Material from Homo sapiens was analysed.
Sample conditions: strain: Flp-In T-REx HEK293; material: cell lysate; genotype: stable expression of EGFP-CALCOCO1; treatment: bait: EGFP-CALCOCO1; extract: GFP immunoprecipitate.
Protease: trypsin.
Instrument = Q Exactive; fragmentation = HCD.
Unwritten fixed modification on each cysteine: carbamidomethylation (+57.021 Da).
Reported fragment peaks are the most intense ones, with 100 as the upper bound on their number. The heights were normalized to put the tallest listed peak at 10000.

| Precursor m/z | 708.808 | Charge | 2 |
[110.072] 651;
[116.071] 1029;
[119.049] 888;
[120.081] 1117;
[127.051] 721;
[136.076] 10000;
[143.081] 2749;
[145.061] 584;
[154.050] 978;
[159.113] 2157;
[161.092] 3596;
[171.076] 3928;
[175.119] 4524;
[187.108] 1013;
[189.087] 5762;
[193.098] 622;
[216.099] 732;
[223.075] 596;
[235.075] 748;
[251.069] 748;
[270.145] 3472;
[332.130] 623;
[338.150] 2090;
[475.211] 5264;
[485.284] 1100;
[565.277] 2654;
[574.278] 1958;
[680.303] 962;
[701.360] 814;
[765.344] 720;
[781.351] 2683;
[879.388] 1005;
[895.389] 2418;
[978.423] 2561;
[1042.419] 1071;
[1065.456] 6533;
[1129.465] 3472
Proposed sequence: TSVSM[Oxidation]NTDNLM[Dioxidation]R
ID confidence: probable, 90%
Share of listed intensity explained: 57% | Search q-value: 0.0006 | From protein: DNA-directed RNA polymerase I subunit RPA2 (POLR1B, Q9H9Y6) | Residues: 407-418 | Observed mass: 1415.601 Da
Fragment matches:
1065.456,y9-CH4SO
189.087,b2
175.119,y1
171.076,b2-H2O
161.092,a2
270.145,b3-H2O
1129.465,y9
781.351,y6
565.277,y4
895.389,y7
159.113,internal-SV-CO
338.150,y2
187.108,internal-SV
680.303,y5
235.075,internal-SM[Oxidation]
216.099,internal-NT